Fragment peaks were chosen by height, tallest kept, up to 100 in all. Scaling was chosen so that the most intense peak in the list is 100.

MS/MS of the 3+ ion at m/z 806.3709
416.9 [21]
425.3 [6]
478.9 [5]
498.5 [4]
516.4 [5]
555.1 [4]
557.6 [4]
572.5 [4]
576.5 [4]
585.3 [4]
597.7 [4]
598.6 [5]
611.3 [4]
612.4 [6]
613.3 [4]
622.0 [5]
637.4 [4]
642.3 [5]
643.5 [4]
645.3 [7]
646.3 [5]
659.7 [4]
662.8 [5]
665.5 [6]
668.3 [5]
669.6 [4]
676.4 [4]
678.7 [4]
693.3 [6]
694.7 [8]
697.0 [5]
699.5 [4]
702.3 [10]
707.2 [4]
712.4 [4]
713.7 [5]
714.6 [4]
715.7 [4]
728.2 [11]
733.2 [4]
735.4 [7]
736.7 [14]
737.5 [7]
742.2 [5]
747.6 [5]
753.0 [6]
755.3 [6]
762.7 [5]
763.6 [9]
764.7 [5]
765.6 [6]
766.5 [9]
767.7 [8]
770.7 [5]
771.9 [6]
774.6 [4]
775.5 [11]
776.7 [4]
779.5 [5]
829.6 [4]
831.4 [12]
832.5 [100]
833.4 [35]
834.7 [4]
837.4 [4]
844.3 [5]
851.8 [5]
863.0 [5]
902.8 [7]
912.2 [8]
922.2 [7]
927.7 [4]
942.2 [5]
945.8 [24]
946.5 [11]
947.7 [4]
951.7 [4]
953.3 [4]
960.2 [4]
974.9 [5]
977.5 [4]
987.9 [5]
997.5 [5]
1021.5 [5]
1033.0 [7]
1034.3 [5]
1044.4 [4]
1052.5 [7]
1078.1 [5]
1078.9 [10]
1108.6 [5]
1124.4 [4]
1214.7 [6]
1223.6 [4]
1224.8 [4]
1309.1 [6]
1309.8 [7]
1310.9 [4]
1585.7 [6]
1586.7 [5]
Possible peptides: {"(carb)-AKESGESVAEYDYLPYFYSR": "50%", "AK(carb)ESGESVAEYDYLPYFYSR": "35%"}
Positional isomers that this scan does not fully resolve.
Precursor neutral mass: 2416.091 Da
Peak identities, assuming the first: 425.3 -> y3; 645.3 -> b6; 728.2 -> b13-H2O²⁺ or b13-NH3²⁺; 735.4 -> y5; 736.7 -> b13²⁺; 831.4 -> b8; 832.5 -> y6; 833.4 -> y6 isotope; 1078.9 -> b18²⁺; 1108.6 -> y8; 1223.6 -> y9

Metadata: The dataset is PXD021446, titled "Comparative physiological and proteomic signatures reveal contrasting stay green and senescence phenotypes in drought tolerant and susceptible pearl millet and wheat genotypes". The study covers Triticum aestivum and [Pennisetum] glaucum subsp. monodii. Comparative physiological and proteomic study of drought stress responses in drought-tolerant and susceptible genotypes of pearl millet (843-22B, ICTP8203) and wheat (White Fife, TRI 5630). Roots, leaves and seeds were collected from well-watered control and drought-stressed plants with four biological replicates per condition to define stay-green and senescence proteome signatures. SDS/phenol protein extraction, SDS-PAGE pre-fractionation, in-gel trypsin digestion; 1 µg peptides on EASY-Spray C18 50 cm column, 90 min gradient, nESI-MS/MS on LTQ Orbitrap Elite, top-20 CID data-dependent acquisition; NSAF label-free quantification. Experimental condition: extract: total protein, SDS-PAGE pre-fractionated, in-gel tryptic digest. Digestion protease: trypsin. The peptide ions were fragmented by CID; the mass spectrometer was LTQ Orbitrap Elite. Fragment masses are of low resolution, good to about 0.5 m/z.